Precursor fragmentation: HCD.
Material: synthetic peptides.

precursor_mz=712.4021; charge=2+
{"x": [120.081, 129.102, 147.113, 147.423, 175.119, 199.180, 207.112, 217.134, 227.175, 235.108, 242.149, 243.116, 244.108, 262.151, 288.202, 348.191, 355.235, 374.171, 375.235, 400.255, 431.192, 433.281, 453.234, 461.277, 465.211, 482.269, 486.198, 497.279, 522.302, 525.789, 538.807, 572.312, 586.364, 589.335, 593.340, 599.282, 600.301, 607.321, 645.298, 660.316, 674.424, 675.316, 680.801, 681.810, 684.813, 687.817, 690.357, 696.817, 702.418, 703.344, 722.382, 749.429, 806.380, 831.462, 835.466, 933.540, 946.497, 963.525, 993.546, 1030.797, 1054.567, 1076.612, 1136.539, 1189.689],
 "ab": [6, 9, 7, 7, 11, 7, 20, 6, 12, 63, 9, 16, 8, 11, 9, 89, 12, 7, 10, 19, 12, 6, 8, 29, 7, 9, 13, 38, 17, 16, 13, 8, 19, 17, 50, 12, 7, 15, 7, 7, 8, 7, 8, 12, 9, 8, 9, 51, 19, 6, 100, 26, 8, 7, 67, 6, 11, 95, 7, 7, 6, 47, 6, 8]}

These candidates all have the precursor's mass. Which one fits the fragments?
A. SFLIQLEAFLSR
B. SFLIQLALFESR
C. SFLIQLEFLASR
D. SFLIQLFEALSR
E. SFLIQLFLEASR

It's A: SFLIQLEAFLSR. Match counts for b and y ions: 18 for A, 14 for B, 16 for C, 15 for D and 14 for E.

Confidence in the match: near certain, 99%
Fragment annotation: 175.119 y1, 262.151 y2, 375.235 y3, 522.302 y4, 593.340 y5, 722.382 y6, 835.466 y7, 963.525 y8, 482.269 y8^2, 1076.612 y9, 538.807 y9^2, 1189.689 y10, 235.108 b2, 348.191 b3, 461.277 b4, 589.335 b5, 702.418 b6, 831.462 b7, 946.497 y8-17, 572.312 b5-17, 207.112 a2, 433.281 a4, 674.424 a6, 199.180 LI-28 internal, 227.175 LI internal, 242.149 IQ internal, 355.235 LIQ internal, 120.081 imm(F)